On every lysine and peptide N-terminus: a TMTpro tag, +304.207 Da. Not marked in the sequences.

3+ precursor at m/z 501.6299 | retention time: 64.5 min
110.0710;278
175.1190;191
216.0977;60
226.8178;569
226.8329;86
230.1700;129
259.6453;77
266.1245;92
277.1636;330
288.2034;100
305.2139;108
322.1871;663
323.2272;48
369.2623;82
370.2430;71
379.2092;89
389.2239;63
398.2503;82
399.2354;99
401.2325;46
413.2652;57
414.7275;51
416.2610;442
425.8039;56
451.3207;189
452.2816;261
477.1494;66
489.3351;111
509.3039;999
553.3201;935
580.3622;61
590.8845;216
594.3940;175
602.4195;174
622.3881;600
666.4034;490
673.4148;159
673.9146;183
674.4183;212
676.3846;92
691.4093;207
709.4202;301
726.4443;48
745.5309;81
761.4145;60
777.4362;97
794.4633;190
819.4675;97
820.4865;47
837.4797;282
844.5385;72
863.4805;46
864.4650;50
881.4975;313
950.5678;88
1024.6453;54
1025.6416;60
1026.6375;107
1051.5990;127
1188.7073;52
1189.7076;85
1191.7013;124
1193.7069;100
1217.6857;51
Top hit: FGLSQLHQLR
Confidence in the match: 99%
Mods: only the fixed ones | Elemental formula: C62[13C]7H112N18[15N]2O17 | Calculated monoisotopic mass: 1501.8690 Da | Share of listed intensity explained: 62% | Cleavages seen: 9 of 9 | Protein's organism: Bdellovibrio bacteriovorus | Observed mass: 1501.868 Da | Residues the ladder does not order: none
Fragment assignments: 509.3039 (b2) | 553.3201 (y4) | 622.3881 (b3) | 666.4034 (y5) | 416.2610 (y3) | 277.1636 (y4^2) | 881.4975 (y7) | 709.4202 (b4) | 837.4797 (b5) | 110.0710 (Imm-H) | 452.2816 (b1) | 691.4093 (b4-H2O) | 175.1190 (y1) | 794.4633 (y6) | 594.3940 (a3) | 1051.5990 (y9) | 305.2139 (cleaved tag) | 288.2034 (y2) | 399.2354 (y3-NH3) | 777.4362 (y6-NH3) | 819.4675 (b5-H2O) | 266.1245 (internal HQ) | 379.2092 (internal QLH) | 950.5678 (b6) | 398.2503 (y3-H2O) | 389.2239 (y6-NH3^2) | 216.0977 (internal SQ) | 864.4650 (y7-NH3) | 863.4805 (y7-H2O)

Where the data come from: The origin of the sample is Bdellovibrio bacteriovorus HD100. The sample: strain: HD100 and K-12 MG1655; material: cell pellet; genotype: wild type; medium: Ca/HEPES buffer. The enzyme used for digestion was trypsin. These spectra were measured on Orbitrap Fusion Lumos.